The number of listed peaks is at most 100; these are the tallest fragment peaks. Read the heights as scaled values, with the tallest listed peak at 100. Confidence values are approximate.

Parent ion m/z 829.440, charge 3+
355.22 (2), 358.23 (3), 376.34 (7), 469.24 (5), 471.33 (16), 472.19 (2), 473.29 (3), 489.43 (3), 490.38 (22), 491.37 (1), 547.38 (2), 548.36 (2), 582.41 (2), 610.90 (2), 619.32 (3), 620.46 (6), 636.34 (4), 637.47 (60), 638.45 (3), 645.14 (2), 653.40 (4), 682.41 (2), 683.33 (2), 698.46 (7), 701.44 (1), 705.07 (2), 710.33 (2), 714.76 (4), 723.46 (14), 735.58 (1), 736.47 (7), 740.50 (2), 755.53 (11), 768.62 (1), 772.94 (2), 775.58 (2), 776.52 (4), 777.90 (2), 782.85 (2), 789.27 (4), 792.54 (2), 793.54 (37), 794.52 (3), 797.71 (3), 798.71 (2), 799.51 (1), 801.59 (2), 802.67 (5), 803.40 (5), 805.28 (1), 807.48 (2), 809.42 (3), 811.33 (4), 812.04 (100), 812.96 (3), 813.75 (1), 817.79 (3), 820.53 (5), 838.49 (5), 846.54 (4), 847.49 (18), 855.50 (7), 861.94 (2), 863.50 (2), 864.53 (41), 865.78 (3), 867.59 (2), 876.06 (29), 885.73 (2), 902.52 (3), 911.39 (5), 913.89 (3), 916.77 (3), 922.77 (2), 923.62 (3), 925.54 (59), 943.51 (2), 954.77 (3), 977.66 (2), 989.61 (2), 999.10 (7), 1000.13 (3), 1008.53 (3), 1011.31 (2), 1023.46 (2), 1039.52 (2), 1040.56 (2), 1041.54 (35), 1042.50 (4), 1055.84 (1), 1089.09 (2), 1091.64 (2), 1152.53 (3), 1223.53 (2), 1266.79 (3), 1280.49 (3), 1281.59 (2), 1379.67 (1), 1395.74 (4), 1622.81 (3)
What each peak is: y(1) +K[TMT6plex] (376.34) | y(2) +N (490.38) | y(3) +F (637.47) | y(4) +V (736.47) | y(5) +G (793.54) | y(6) +A (864.53) | y(7)(2+) +I (489.43) | y(8) +N (1091.64) | y(14)(2+) (902.52) | y(16)(2+) +PN[Deamidated] (1008.53) | b(2) +[TMT6plex]-QL (471.33) | b(6) (855.50) | b(7) +W (1041.54) | b(9) +PQ (1266.79) | b(10) +E (1395.74) | b(10)(2+) (698.46) | b(11)(2+) +N (755.53) | b(12) +I (1622.81) | b(12)(2+) (812.04) | b(14)(2+) +AG (876.06) | b(15)(2+) +V (925.54) | b(16)(2+) +F (999.10) | y(3)-NH3 (620.46) | y(5)-NH3 (776.52) | y(6)-H2O (846.54) | y(11)(2+) or b(5)-NH3 (723.46) | b(13)(2+) or y(6)-NH3 (847.49) | b(2) iso1 (472.19) | y(2) iso1 (491.37) | y(3) iso1 (638.45) | y(5) iso1 (794.52) | b(7) iso1 (1042.50)
Assignment: [TMT6plex]-QLPN[Deamidated]GDWPQENIAGVFNK[TMT6plex] (good, 95%)
Chemical formula: C107[13C]8H174N26[15N]2O33
Protein match: Lanosterol synthase (LSS, P48449)
Position in protein: 681-698
Protein's organism: Homo sapiens

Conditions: Taxon: Homo sapiens. Urea lysis, reduction/alkylation, methanol/chloroform precipitation, LysC/trypsin digestion, TMT 11-plex labelling, high-pH reversed-phase fractionation into 24 pooled fractions; nanoLC 190 min gradient on Orbitrap Fusion Lumos. Conditions of this sample: run type: fraction series; strain: Jurkat; material: cells; health: T-cell acute lymphoblastic leukemia cell line; time: 4 hours; tmt channels: vehicle (DMSO) x3, ALV1 1 µM, ALV2 1 µM; fraction: 9. The peptides result from digestion with trypsin. The mass spectrometer used was Orbitrap Fusion Lumos, with CID as the fragmentation method. Expect fragment mass errors of up to 0.5 m/z.